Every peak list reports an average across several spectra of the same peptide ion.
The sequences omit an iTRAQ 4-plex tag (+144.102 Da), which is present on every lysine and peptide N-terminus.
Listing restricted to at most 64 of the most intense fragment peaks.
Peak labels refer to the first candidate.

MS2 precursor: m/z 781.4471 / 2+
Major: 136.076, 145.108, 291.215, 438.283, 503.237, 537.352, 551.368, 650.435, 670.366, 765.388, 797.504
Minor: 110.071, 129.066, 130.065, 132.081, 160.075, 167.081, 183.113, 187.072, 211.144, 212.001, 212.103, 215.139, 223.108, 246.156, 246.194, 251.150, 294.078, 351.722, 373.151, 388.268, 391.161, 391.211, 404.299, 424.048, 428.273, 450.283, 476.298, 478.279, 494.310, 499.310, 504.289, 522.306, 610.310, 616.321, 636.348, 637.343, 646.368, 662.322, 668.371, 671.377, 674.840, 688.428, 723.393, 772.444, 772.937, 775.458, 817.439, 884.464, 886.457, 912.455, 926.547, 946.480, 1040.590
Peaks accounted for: 291.22 y(1); 438.28 y(2); 537.35 y(3); 650.44 y(4); 797.50 y(5); 926.55 y(6); 1040.59 y(7); 522.31 b(3); 636.35 b(4); 765.39 b(5); 912.46 b(6); 391.21 b(2)-H2O; 504.29 b(3)-H2O; 494.31 a(3); 884.46 a(6); 772.44 p-H2O++; 772.94 p-NH3++; 215.14 int(TI); 373.15 int(NEF-H2O); 391.16 int(NEF); 136.08 Y immonium; 145.11 intact tag; 637.34 b(4) M+1
Rank 1: YTINEFLVFK (99%)
Mods: only the fixed ones
Elemental formula: C71[13C]6H116N14[15N]2O18
Backbone bonds with an ion: 7 of 9
Stretches of unproven order: Y1-I3

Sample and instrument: The biological material was derived from Plasmodium falciparum. The experiment used HCD for fragmentation.